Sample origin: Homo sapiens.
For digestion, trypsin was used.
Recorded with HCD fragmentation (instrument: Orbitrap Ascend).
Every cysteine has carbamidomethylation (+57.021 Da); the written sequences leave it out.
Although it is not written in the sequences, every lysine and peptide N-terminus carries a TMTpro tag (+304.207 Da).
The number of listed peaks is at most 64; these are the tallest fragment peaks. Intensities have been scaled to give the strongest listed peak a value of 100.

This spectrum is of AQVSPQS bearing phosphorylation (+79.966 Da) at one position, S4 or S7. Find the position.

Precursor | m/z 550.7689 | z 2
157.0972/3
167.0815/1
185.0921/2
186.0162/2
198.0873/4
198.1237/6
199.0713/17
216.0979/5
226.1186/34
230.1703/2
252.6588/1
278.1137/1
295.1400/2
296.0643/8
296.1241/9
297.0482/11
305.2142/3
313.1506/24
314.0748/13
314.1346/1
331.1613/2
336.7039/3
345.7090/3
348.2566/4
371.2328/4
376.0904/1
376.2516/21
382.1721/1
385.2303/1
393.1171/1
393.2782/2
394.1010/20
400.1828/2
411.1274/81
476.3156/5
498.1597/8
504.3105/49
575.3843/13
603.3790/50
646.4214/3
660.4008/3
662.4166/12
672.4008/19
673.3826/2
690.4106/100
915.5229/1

Site = S7; peptide = AQVSPQS(+79.97). Ion(s) y_2 at 314.0748, y_3 at 411.1274 and b_4 at 690.4106: match for S7, no match for S4.

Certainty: secure
Peak labels: [(157.0972, "int(SP-CO)"), (167.0815, "int(SP-H2O)"), (185.0921, "int(SP)"), (186.0162, "y_1"), (198.1237, "int(PQ-CO)"), (216.0979, "y_2-H3PO4"), (226.1186, "int(PQ)"), (296.0643, "y_2-H2O"), (297.0482, "y_2-NH3"), (305.2142, "tag ion"), (313.1506, "y_3-H3PO4"), (314.0748, "y_2"), (348.2566, "a_1"), (376.2516, "b_1"), (393.1171, "y_3-H2O"), (394.1010, "y_3-NH3"), (400.1828, "y_4-H3PO4"), (411.1274, "y_3"), (476.3156, "a_2"), (498.1597, "y_4"), (504.3105, "b_2"), (575.3843, "a_3"), (603.3790, "b_3"), (662.4166, "a_4"), (672.4008, "b_4-H2O"), (673.3826, "b_4-NH3"), (690.4106, "b_4"), (915.5229, "b_6")]